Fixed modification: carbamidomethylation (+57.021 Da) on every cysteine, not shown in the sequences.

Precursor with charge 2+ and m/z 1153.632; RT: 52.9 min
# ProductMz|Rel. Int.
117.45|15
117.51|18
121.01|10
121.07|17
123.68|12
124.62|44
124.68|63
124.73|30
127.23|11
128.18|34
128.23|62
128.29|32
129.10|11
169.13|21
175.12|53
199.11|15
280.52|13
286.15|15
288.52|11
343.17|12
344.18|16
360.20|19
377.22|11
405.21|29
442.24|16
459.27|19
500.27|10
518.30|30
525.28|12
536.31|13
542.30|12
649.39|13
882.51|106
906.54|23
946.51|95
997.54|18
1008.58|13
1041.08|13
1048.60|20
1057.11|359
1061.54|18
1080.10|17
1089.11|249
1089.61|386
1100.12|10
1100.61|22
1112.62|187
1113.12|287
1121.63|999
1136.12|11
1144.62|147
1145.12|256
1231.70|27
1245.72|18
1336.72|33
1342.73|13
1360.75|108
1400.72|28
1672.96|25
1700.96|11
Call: EPPVLITRPLEDQLVM(+15.99)VGQR
Certainty: 99%
Modified residues: oxidation on M16
Chemical formula: C101H172N28O31S
Matched intensity: 75%
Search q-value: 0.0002
Organism: Homo sapiens
Precursor neutral mass: 2305.249 Da
Assigned peaks:
175.12,y1
199.11,a2
286.15,y2-17
343.17,y3-17
360.20,y3
405.21,b4-18
442.24,y4-17
459.27,y4
518.30,b5-18
536.31,b5
542.30,y5-64
649.39,b6
882.51,y8-64
906.54,b8
946.51,y8
997.54,y9-64
1057.11,y19-64^2
1061.54,y9
1080.10,y19-18^2
1089.11,y19^2
1089.61,y19^2 iso1
1121.63,precursor-64^2
1144.62,precursor-18^2
1145.12,precursor-17^2
1245.72,b11
1336.72,y12-64
1342.73,b12-18
1360.75,b12
1400.72,y12
1672.96,a15
1700.96,b15

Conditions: Material from Homo sapiens was analysed. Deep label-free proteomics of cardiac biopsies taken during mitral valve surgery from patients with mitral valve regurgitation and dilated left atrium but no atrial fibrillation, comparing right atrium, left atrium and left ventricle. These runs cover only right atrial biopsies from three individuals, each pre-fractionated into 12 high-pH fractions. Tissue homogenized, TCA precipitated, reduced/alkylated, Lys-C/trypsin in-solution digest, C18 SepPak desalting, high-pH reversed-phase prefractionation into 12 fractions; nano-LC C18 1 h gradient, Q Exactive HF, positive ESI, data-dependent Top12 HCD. Experimental condition: material: right atrium biopsy; clinical group: mitral valve regurgitation; fraction: 12. Digestion of the proteins employed trypsin. Fragmentation type: HCD.